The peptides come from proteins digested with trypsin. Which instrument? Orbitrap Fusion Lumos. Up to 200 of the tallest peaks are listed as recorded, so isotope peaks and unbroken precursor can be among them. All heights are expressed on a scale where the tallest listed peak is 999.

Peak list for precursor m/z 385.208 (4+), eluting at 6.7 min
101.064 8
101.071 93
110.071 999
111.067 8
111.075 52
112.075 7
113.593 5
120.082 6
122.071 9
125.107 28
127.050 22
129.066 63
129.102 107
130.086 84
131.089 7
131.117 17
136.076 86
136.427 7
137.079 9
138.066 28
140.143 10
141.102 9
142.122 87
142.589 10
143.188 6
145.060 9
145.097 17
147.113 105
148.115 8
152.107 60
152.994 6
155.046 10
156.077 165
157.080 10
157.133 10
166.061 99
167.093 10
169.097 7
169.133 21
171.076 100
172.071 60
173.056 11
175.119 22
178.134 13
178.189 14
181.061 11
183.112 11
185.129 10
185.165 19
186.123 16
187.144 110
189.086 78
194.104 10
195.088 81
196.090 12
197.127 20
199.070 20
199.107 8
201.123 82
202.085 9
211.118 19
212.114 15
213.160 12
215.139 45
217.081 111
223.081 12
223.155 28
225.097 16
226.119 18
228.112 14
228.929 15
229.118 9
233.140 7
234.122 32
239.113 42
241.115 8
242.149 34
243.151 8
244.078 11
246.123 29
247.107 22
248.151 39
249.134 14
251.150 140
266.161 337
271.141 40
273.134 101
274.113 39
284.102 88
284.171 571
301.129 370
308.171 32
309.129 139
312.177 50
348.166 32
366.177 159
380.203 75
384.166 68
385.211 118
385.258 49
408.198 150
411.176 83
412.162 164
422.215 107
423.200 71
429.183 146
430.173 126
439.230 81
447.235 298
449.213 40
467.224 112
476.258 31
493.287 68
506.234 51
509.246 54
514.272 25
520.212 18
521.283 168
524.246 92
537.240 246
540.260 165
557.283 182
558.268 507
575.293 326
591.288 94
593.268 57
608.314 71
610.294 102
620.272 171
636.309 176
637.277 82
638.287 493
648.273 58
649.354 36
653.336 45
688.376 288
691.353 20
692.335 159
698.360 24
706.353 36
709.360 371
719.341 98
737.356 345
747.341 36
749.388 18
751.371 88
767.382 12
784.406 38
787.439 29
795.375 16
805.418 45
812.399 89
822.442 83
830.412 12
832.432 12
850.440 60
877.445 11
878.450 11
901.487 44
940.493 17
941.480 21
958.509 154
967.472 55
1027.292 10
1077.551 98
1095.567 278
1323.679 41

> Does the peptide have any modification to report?
Modifications to report: none.

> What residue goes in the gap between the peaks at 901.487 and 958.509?
Between the peaks lies a gap of 57.022, matching glycine (G), for which the residue mass is 57.021.

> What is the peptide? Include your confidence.
LTDIHGNVLQYHK
P(correct): 99%

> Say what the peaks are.
101.071 [Q immonium], 110.071 [H immonium], 111.075 [H immonium M+1], 129.102 [y1-H2O], 130.086 [y1-NH3], 131.089 [y1-NH3 M+1], 136.076 [Y immonium], 137.079 [Y immonium M+1], 142.589 [y2++], 147.113 [y1], 148.115 [y1 M+1], 187.144 [a2], 197.127 [b2-H2O], 215.139 [b2], 266.161 [y2-H2O], 271.141 [internal GNV], 284.171 [y2], 308.171 [internal IHG], 309.129 [internal HGN], 366.177 [internal DIH], 385.211 [parent++++], 408.198 [internal HGNV], 422.215 [internal IHGN], 423.200 [internal DIHG], 447.235 [y3], 467.224 [internal TDIH], 557.283 [y4-H2O], 558.268 [y4-NH3], 575.293 [y4], 653.336 [y11-H2O++], 688.376 [y5], 751.371 [b7], 787.439 [y6], 822.442 [a8], 832.432 [b8-H2O], 850.440 [b8], 901.487 [y7], 941.480 [y8-NH3], 958.509 [y8], 1095.567 [y9], 1323.679 [y11]

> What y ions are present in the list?
y1, y2, y3, y4, y5, y6, y7, y8, y9 and y11.

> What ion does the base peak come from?
The ion H immonium gives the peak at m/z 110.071; it corresponds to the immonium ion of histidine.

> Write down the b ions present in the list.
b2, b7 and b8.